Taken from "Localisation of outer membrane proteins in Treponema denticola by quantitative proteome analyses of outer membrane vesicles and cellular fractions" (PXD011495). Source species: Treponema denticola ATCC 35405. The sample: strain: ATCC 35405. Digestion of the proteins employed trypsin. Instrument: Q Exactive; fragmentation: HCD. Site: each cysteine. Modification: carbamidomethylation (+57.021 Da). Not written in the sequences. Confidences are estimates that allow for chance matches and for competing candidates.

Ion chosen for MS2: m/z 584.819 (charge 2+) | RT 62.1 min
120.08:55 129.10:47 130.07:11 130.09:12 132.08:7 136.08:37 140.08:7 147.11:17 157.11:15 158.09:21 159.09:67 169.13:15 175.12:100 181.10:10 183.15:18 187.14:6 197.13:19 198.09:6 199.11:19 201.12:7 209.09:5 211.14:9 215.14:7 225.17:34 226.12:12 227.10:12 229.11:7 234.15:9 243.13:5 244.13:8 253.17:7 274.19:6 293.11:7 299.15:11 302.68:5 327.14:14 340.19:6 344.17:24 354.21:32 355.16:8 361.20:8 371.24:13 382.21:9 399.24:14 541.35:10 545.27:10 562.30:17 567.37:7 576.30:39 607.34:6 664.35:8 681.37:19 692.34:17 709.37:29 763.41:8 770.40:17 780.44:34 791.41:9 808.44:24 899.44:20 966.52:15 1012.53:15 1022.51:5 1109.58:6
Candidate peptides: {"RIEYFVWR": 0.99}
PTMs: none
Molecular formula: C57H81N15O12
Matched intensity: 58%
Bonds covered: 7 of 7
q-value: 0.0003
Stretches of unproven order: none
Assigned peaks:
120.08 55 imm(F)
129.10 47 ?
130.07 11 ?
130.09 12 ?
132.08 7 ?
136.08 37 imm(Y)
140.08 7 ?
147.11 17 ?
157.11 15 y(1)-H2O
158.09 21 y(1)-NH3
159.09 67 imm(W)
169.13 15 ?
175.12 100 y(1)
181.10 10 ?
183.15 18 ?
187.14 6 ?
197.13 19 ?
198.09 6 ?
199.11 19 ?
201.12 7 ?
209.09 5 ?
211.14 9 ?
215.14 7 ?
225.17 34 ?
226.12 12 ?
227.10 12 ?
229.11 7 ?
234.15 9 ?
243.13 5 ?
244.13 8 ?
253.17 7 b(2)-NH3
274.19 6 ?
293.11 7 EY internal
299.15 11 ?
302.68 5 ?
327.14 14 ?
340.19 6 ?
344.17 24 y(2)-NH3
354.21 32 ?
355.16 8 ?
361.20 8 y(2)
371.24 13 a(3)
382.21 9 b(3)-NH3
399.24 14 b(3)
541.35 10 ?
545.27 10 b(4)-NH3
562.30 17 b(4)
567.37 7 ?
576.30 39 p-NH3²⁺
607.34 6 y(4)
664.35 8 ?
681.37 19 a(5)
692.34 17 b(5)-NH3
709.37 29 b(5)
763.41 8 ?
770.40 17 y(5)
780.44 34 a(6)
791.41 9 b(6)-NH3
808.44 24 b(6)
899.44 20 y(6)
966.52 15 ?
1012.53 15 y(7)
1022.51 5 ?
1109.58 6 ?